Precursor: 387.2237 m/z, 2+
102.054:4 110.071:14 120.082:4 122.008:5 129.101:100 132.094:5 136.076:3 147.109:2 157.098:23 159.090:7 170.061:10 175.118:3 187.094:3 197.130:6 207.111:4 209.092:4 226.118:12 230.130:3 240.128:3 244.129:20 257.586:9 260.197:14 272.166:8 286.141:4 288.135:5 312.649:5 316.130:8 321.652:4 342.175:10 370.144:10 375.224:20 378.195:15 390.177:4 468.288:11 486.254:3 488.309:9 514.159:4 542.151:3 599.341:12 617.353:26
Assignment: GVEIDKL, 0.90
Error: -0.3 ppm
Intensity explained: 56%
Backbone bonds with an ion: 4 of 6
Specificity: one end was not made by the enzyme
Residues whose order the peaks leave open: G1-V2, K6-L7
Peak assignments:
a2 129.101
y5 617.353
b2 157.098
y3 375.224
int(DK) 244.129
y2 260.197
y5-18 599.341
y4 488.309
b3 286.141
immonium E 102.054
int(EIDK) 486.254

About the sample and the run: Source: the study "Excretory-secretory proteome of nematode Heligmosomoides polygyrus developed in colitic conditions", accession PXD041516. Material from Heligmosomoides polygyrus bakeri was analysed. Sample conditions: material: excretory-secretory products; time: L4 stage (6 days post infection). Protease for the digest: trypsin. Measured on LTQ Orbitrap Elite.